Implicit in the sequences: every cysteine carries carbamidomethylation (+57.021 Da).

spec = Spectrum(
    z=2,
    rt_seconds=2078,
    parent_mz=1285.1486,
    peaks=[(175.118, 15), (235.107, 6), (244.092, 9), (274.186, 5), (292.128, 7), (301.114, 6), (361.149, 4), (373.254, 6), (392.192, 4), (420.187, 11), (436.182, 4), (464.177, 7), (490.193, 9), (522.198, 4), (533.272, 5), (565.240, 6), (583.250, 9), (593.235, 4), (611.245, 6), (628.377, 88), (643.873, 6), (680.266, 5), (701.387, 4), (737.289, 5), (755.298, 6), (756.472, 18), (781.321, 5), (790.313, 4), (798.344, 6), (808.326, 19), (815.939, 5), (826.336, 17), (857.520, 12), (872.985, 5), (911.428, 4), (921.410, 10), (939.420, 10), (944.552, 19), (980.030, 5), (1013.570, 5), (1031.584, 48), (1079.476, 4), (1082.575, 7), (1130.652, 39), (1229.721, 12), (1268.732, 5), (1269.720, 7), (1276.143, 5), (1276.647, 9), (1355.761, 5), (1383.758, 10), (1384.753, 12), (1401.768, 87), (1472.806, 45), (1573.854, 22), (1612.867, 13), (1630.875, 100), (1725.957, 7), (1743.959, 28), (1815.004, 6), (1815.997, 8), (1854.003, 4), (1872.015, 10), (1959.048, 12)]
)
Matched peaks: 1630.875 -> y17; 628.377 -> y6; 1401.768 -> y14; 1031.584 -> y10; 1472.806 -> y15; 1130.652 -> y11; 1743.959 -> y18; 1573.854 -> y16; 808.326 -> b9-H2O; 944.552 -> y9; 756.472 -> y7; 826.336 -> b9; 175.118 -> y1; 1612.867 -> y17-H2O; 1384.753 -> y14-NH3; 1959.048 -> y21; 857.520 -> y8; 1229.721 -> y12; 939.420 -> b10; 921.410 -> b10-H2O; 1383.758 -> y14-H2O; 1872.015 -> y20; 583.250 -> a6; 244.092 -> b3; 1276.647 -> p-H2O²⁺ iso1; 1815.997 -> y19 iso1; 292.128 -> int(AYG); 464.177 -> b5; 1269.720 -> y13-NH3; 1725.957 -> y18-H2O; 611.245 -> b6; 235.107 -> int(AY); 643.873 -> y13²⁺; 755.298 -> b8; 798.344 -> a9; 1815.004 -> y19; 373.254 -> y3; 815.939 -> y17²⁺; 1268.732 -> y13-H2O; 1013.570 -> y10-H2O; 737.289 -> b8-H2O; 1276.143 -> p-H2O²⁺; 980.030 -> y21²⁺; 274.186 -> y2; 680.266 -> b7-H2O; 593.235 -> b6-H2O; 436.182 -> a5; 911.428 -> a10; 701.387 -> y14²⁺; 1079.476 -> b12-H2O; 1854.003 -> y20-H2O
Top candidate: GDAYGFSGAIGTAN[+0.9840]GVVSSTKPSAVVR (98%)
PTMs: deamidation on N14; Mass error: +0.3 ppm; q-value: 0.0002; Organism: Flavobacterium johnsoniae

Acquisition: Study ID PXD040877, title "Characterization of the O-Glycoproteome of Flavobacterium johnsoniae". The origin of the sample is Flavobacterium johnsoniae UW101. Digestion: trypsin. Instrument for these spectra: Orbitrap Fusion Lumos.